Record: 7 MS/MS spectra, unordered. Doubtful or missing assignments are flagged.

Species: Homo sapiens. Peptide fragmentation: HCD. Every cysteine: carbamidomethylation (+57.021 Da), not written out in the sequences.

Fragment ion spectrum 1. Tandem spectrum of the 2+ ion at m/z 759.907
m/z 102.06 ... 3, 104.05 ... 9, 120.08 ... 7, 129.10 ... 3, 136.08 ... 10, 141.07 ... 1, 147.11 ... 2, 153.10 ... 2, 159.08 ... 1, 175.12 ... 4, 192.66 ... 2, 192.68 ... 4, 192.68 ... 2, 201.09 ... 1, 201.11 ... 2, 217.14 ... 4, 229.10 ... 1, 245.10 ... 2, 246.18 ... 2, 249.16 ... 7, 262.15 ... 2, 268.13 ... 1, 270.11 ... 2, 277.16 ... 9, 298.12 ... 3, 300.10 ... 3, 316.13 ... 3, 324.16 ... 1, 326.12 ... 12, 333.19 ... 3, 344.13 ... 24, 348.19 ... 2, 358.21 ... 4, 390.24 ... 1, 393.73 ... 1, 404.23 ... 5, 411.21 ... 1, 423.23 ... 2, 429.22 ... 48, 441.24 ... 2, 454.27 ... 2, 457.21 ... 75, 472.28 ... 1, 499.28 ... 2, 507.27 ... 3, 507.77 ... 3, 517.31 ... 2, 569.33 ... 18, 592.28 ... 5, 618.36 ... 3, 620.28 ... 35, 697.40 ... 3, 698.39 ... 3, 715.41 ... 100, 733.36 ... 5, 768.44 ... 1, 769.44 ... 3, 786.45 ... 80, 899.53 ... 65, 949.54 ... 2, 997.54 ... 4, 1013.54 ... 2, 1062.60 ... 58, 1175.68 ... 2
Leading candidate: (pyro)-QTMIYLAPTLAASR
Confidence in the match: confident, 99%
Intensity explained: 87%
Observed mass: 1517.799 Da
Order not shown by the fragments: Q1-M3
Ions assigned: 104.05: M immonium, 136.08: Y immonium, 141.07: AS-H2O internal, 159.08: AS internal, 175.12: y1, 249.16: IY-CO internal, 262.15: y2, 277.16: IY internal, 316.13: a3, 326.12: b3-H2O, 333.19: y3, 344.13: b3, 348.19: YLA internal, 358.21: y7 2+, 390.24: IYL internal, 393.73: y8 2+, 404.23: y4, 429.22: a4, 454.27: PTLAA internal, 457.21: b4, 517.31: y5, 592.28: a5, 618.36: y6, 620.28: b5, 697.40: y7-H2O, 698.39: y7-NH3, 715.41: y7, 733.36: b6, 768.44: y8-H2O, 786.45: y8, 899.53: y9, 1062.60: y10, 1175.68: y11

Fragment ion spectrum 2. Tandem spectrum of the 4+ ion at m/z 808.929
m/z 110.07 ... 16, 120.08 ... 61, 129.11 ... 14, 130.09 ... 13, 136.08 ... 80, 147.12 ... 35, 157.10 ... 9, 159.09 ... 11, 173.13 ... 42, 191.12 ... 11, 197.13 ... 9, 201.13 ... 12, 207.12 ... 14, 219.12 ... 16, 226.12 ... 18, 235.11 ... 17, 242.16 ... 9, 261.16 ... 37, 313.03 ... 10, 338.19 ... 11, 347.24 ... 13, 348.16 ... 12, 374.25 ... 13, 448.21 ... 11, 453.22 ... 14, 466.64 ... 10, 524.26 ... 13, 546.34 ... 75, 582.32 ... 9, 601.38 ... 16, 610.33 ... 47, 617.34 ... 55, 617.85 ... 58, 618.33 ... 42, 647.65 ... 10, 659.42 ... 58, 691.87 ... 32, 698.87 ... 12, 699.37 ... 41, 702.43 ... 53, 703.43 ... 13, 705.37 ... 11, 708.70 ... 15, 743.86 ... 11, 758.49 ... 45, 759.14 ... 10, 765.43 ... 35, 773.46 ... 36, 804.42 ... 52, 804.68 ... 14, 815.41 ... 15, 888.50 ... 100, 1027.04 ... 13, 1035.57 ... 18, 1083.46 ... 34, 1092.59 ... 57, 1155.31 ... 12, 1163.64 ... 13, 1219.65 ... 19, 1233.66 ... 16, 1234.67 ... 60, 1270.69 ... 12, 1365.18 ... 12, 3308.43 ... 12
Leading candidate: (carb)-IGAYAKALEIIPRQLCDNAGFDATNILNK
Confidence in the match: tentative, 60%
Observed mass: 3231.687 Da
Ions assigned: 448.21: b4, 582.32: y11 2+, 773.46: y7, 804.42: precursor-H2O 4+, 804.68: precursor-NH3 4+, 1027.04: b18-NH3 2+, 1365.18: b25-NH3 2+

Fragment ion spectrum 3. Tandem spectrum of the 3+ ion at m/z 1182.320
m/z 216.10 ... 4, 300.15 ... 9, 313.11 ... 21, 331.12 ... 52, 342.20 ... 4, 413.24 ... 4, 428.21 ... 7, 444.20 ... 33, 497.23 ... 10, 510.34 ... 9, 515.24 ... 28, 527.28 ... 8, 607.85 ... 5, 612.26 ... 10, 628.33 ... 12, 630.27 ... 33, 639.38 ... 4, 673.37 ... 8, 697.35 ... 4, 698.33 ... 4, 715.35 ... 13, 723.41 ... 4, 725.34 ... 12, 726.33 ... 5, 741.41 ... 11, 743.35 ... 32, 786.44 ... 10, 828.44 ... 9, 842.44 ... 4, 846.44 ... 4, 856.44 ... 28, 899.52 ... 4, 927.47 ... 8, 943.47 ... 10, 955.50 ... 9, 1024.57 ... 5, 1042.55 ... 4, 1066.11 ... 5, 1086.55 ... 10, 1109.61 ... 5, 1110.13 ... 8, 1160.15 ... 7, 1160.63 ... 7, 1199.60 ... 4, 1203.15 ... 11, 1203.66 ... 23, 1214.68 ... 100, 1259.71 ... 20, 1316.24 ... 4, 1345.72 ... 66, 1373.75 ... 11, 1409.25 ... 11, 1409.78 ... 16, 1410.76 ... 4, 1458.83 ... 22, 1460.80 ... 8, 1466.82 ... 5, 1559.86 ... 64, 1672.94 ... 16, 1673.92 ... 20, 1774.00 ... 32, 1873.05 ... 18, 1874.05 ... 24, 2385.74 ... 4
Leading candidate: (carb)-LKDSQIADILSTSGTVVTITIMPAFIFEHIIK
Confidence in the match: fairly confident, 95%
Intensity explained: 63%
From protein: Syntenin-1 (SDCBP, O00560)
Species: Homo sapiens
Observed mass: 3543.938 Da
Order not shown by the fragments: L1-I6, S11-V16, P23-F25, H29-K32
Ions assigned: 216.10: SQ internal, 300.15: IAD internal, 313.11: DSQ-H2O internal, 331.12: DSQ internal, 342.20: DIL internal, 413.24: IADI internal, 428.21: QIAD internal, 444.20: DSQI internal, 510.34: y4, 607.85: y10 2+, 639.38: y5, 673.37: y11 2+, 786.44: y6, 828.44: b16-NH3 2+, 899.52: y7, 1203.15: y22 2+, 1203.66: y22 2+ iso1, 1214.68: y10, 1259.71: y23 2+, 1316.24: y24 2+, 1345.72: y11, 1373.75: y25 2+, 1409.25: y26 2+, 1458.83: y12, 1559.86: y13, 1672.94: y14, 1774.00: y15, 1873.05: y16, 1874.05: y16 iso1

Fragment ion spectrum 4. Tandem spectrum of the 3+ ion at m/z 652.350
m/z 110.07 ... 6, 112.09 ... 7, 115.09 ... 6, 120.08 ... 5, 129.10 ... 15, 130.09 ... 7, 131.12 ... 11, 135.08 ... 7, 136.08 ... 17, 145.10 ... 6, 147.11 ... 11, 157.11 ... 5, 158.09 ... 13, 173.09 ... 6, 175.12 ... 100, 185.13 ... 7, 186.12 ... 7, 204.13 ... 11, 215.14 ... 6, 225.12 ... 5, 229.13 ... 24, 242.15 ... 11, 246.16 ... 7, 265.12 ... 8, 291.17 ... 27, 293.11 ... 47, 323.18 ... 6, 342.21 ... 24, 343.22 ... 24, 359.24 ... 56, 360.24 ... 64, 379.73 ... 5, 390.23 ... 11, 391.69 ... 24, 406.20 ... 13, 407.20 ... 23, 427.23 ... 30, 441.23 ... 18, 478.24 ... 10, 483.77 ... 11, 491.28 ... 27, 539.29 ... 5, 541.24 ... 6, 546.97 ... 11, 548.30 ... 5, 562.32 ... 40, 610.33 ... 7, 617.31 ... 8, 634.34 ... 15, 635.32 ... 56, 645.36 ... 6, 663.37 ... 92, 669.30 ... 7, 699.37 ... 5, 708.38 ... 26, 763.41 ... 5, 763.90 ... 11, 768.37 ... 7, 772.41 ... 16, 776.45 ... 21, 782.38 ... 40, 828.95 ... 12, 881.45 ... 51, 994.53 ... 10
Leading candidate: (ac)-AGKLQDRGPDVLTATVSGK
Confidence in the match: fairly confident, 90%
Intensity explained: 31%
From protein: Inter-alpha-trypsin inhibitor heavy chain H4 (ITIH4, Q14624)
Species: Homo sapiens
Observed mass: 1954.028 Da
Order not shown by the fragments: A1-K3, D6-V11
Ions assigned: 112.09: R-NH3 immonium, 129.10: y1-H2O, 130.09: y1-NH3, 147.11: y1, 186.12: y2-H2O, 204.13: y2, 291.17: y3, 323.18: y7-H2O 2+, 379.73: y8-H2O 2+, 390.23: y4, 491.28: y5, 562.32: y6, 645.36: y7-H2O, 663.37: y7, 699.37: y14-H2O 2+, 708.38: y14 2+, 763.41: y15-H2O 2+, 763.90: y15-NH3 2+, 772.41: y15 2+, 776.45: y8, 828.95: y16 2+

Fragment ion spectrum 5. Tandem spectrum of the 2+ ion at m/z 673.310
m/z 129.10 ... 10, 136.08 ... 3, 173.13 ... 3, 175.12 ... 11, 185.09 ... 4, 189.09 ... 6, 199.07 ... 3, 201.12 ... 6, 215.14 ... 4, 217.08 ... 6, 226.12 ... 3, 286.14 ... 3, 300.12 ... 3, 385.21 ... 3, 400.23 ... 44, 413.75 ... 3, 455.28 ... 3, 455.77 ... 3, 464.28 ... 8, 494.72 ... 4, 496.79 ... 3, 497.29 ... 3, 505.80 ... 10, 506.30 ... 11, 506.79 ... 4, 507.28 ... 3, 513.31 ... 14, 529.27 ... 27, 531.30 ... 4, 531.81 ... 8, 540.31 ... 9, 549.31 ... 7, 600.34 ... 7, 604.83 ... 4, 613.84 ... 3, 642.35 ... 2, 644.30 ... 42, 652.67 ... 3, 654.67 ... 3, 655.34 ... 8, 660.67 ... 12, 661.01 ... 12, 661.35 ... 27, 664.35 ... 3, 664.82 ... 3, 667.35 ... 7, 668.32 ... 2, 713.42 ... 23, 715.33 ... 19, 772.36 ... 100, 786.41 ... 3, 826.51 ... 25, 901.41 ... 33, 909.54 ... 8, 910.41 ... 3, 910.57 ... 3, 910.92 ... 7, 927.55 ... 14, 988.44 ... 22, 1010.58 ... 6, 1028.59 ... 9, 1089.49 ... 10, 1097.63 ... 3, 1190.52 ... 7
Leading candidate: (ac)-LTTSEGADEPQR
Confidence in the match: fairly confident, 90%
Intensity explained: 51%
From protein: Galactokinase (GALK1, P51570)
Species: Homo sapiens
Observed mass: 1344.605 Da
Order not shown by the fragments: P10-Q11
Ions assigned: 175.12: y1, 189.09: TS internal, 199.07: SE-H2O internal, 217.08: SE internal, 226.12: PQ internal, 400.23: y3, 494.72: y9 2+, 529.27: y4, 644.30: y5, 715.33: y6, 772.36: y7, 901.41: y8, 988.44: y9, 1089.49: y10, 1190.52: y11

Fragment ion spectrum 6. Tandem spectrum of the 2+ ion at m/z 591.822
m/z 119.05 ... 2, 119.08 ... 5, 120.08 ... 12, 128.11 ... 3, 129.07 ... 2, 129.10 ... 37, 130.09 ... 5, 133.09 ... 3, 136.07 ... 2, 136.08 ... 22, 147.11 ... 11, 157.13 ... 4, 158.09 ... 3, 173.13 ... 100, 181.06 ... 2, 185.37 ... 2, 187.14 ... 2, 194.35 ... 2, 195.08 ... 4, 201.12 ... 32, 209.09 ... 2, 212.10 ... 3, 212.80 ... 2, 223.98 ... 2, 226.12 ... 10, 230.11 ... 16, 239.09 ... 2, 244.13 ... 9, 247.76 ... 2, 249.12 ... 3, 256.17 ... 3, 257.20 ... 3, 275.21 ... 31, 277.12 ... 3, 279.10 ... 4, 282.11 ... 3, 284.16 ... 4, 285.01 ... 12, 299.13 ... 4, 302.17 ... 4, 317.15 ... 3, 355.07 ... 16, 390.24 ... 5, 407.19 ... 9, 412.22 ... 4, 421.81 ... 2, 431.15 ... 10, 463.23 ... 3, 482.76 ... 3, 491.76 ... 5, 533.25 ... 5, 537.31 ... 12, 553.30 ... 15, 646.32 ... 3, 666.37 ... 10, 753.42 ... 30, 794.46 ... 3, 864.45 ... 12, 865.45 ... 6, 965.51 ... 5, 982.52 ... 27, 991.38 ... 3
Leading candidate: SLTQSIYDKK
Confidence in the match: confident, 99%
Intensity explained: 73%
From protein: Scavenger receptor class A member 3 (SCARA3, Q6AZY7)
Species: Homo sapiens
Observed mass: 1181.629 Da
Order not shown by the fragments: S1-L2
Ions assigned: 129.10: y1-H2O, 130.09: y1-NH3, 136.08: Y immonium, 147.11: y1, 173.13: a2, 201.12: b2, 212.10: TQ-H2O internal, 230.11: TQ internal, 244.13: DK internal, 257.20: y2-H2O, 275.21: y2, 279.10: YD internal, 284.16: b3-H2O, 299.13: TQS-H2O internal, 302.17: b3, 317.15: TQS internal, 390.24: y3, 407.19: YDK internal, 412.22: b4-H2O, 482.76: y8-H2O 2+, 491.76: y8 2+, 553.30: y4, 666.37: y5, 753.42: y6, 864.45: y7-NH3, 965.51: y8-NH3, 982.52: y8

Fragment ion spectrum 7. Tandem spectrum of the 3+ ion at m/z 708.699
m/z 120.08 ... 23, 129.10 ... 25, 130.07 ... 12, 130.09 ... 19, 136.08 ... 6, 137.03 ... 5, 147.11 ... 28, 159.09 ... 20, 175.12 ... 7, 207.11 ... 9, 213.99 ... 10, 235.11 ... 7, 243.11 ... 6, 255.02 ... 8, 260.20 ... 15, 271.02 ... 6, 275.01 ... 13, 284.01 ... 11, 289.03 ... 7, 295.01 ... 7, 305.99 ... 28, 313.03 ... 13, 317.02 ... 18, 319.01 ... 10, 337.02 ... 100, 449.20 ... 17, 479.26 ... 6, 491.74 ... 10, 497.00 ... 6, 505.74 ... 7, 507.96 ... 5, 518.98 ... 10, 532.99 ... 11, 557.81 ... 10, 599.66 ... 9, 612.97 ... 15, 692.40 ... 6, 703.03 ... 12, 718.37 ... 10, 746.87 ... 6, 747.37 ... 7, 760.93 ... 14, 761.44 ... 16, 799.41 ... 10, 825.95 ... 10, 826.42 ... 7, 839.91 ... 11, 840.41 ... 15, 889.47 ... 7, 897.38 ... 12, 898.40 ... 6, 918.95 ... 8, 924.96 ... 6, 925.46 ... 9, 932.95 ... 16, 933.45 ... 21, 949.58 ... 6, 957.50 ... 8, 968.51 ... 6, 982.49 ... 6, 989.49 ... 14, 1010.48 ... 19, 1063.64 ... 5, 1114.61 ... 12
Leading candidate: (pyro)-QTDFEHRIPKEQWWLK
Confidence in the match: confident, 99%
Intensity explained: 45%
Observed mass: 2123.075 Da
Order not shown by the fragments: Q1-D3, F4-E5, P9-K10, E11-Q12
Ions assigned: 120.08: F immonium, 129.10: y1-H2O, 130.09: y1-NH3, 147.11: y1, 159.09: W immonium, 260.20: y2, 449.20: b7 2+, 505.74: b8 2+, 557.81: y8 2+, 599.66: y13 3+, 692.40: y10 2+, 703.03: precursor-NH3 3+, 746.87: b12 2+, 747.37: b12 2+ iso1, 760.93: y11 2+, 761.44: y11 2+ iso1, 839.91: b13 2+, 840.41: b13 2+ iso1, 889.47: y6, 897.38: b7, 932.95: b14 2+, 933.45: b14 2+ iso1, 989.49: b15 2+, 1010.48: b8, 1114.61: y8